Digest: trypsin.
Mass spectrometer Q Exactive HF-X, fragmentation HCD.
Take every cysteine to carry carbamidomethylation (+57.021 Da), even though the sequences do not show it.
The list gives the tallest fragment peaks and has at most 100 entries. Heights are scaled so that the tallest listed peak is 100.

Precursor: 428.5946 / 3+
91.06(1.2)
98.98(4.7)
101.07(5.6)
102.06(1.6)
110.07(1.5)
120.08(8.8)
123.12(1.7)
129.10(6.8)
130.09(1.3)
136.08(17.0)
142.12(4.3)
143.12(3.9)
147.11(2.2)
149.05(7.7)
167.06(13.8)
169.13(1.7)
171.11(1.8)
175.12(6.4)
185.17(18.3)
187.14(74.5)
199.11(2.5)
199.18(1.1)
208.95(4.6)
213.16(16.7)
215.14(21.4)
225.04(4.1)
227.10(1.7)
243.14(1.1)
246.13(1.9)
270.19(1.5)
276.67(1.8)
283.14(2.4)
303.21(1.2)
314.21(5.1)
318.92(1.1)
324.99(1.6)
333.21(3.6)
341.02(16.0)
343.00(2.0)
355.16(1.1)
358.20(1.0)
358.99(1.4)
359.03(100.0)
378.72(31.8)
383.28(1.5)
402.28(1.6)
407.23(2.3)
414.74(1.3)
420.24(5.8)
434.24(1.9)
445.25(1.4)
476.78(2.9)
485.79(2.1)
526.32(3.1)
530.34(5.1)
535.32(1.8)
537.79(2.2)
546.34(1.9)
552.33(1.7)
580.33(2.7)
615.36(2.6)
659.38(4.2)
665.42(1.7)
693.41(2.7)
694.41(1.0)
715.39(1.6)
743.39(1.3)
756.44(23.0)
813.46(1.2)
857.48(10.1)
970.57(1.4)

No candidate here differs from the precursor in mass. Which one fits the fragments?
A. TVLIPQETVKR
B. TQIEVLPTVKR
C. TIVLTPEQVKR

Chosen: C (TIVLTPEQVKR).

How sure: high
Identified fragments: 187.14 is a2, 378.72 is y6^2, 756.44 is y6, 215.14 is b2, 185.17 is internal-IV-CO, 213.16 is internal-IV, 857.48 is y7, 175.12 is y1, 420.24 is y7-H2O^2, 101.07 is imm. Q, 530.34 is y4, 314.21 is b3, 659.38 is y5, 526.32 is y9-H2O^2, 476.78 is y8-H2O^2, 199.11 is internal-TP, 485.79 is y8^2, 535.32 is y9^2, 171.11 is internal-TP-CO, 227.10 is internal-PE, 402.28 is y3, 102.06 is imm. E, 970.57 is y8, 303.21 is y2, 355.16 is internal-PEQ